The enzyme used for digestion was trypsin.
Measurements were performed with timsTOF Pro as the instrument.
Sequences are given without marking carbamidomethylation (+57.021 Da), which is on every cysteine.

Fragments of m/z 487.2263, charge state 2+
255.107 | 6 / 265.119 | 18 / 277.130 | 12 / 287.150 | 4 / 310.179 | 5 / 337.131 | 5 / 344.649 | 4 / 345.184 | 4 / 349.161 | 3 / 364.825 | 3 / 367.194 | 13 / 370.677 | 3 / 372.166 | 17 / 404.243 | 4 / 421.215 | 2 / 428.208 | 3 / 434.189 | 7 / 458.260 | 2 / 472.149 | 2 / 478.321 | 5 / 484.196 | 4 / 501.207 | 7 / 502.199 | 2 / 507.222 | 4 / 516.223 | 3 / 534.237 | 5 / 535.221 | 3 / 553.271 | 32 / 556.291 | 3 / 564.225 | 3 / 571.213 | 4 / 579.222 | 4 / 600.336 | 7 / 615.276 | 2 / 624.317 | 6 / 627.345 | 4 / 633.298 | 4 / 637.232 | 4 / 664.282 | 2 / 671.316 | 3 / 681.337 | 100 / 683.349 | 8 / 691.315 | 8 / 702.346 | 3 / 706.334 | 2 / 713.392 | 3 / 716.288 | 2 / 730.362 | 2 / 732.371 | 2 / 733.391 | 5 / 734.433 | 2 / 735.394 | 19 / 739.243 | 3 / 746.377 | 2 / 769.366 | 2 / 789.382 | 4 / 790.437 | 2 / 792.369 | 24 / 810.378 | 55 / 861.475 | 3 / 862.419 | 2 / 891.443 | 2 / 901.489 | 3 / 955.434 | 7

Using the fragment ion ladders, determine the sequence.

Precursor (2+) at m/z 487.2263: neutral mass 972.438 Da.

y series (read from the C-terminus; start 19.018, water plus a proton):
y2 310.179: +291.161 = a gap that may be K + Y (this step gives no order)
y3 367.194: +57.015 = G
y4 553.271: +186.077 = W
y5 624.317: +71.046 = A
y6 681.337: +57.020 = G
y7 810.378: +129.041 = E
Final y -> MH+: 163.07 = Y

These singly charged ions give only part of the sequence: YEGAWG<291.161>.

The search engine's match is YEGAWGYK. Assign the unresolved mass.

- YK: calculated 291.158, observed 291.161
Its calculated mass is 972.434 Da, and the precursor gives 972.438.

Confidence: 99%
Fragment annotation:
m/z 310.179: y2
m/z 367.194: y3
m/z 553.271: y4
m/z 624.317: y5
m/z 681.337: y6
m/z 810.378: y7
m/z 664.282: b6
m/z 792.369: y7-H2O
m/z 265.119: a2
m/z 372.166: internal-GAWG